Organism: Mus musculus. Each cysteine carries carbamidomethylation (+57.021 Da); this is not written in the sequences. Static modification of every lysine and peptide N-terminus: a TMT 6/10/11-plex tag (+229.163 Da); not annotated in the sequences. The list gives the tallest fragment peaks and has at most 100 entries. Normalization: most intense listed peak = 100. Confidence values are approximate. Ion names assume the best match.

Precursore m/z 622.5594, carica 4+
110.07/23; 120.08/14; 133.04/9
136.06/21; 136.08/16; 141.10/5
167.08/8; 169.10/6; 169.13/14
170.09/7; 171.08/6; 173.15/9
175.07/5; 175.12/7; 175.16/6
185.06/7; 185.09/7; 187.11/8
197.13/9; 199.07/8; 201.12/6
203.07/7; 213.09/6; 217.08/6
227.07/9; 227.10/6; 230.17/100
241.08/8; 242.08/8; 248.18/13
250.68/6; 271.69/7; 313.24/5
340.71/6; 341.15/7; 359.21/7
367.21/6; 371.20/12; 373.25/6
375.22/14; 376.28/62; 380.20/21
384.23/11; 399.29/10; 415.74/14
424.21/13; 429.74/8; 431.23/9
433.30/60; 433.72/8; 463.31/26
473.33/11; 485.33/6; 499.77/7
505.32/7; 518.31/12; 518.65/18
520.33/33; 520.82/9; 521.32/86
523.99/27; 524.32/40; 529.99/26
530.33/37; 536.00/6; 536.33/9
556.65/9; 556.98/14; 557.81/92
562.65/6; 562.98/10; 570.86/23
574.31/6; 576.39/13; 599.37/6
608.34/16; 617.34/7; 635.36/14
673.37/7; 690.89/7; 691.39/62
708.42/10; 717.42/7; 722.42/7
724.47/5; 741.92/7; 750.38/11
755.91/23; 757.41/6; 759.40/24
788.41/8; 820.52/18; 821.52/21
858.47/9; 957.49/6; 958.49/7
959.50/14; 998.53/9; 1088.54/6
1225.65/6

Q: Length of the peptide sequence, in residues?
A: The peptide is 16 residues long.

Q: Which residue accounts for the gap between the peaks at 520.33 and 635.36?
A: For a gap of 115.03, the match is aspartate (D), with residue mass 115.03.

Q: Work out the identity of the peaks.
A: whole tag at 230.17; y1+ at 376.28; b3++ at 399.29; y2+ at 433.30; y3+ at 520.33; b5++ at 521.32; b6++ at 570.86; b7++ at 599.37; y4-H2O+ at 617.34; y4+ at 635.36; b9-H3PO4++ at 691.39; y5+ at 750.38; b10-H3PO4++ at 755.91

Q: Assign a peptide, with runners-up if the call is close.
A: PKIEDVGS(+79.97)DEEDDSGK (99%)

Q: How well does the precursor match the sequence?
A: Since the calculated m/z is 622.5581, the error works out to +2.0 ppm.

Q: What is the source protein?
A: Heat shock protein HSP 90-beta (Hsp90ab1, P11499), residues 248 to 263.

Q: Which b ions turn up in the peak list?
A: b3, b5, b6 and b7.

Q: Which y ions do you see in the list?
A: y1, y2, y3, y4 and y5.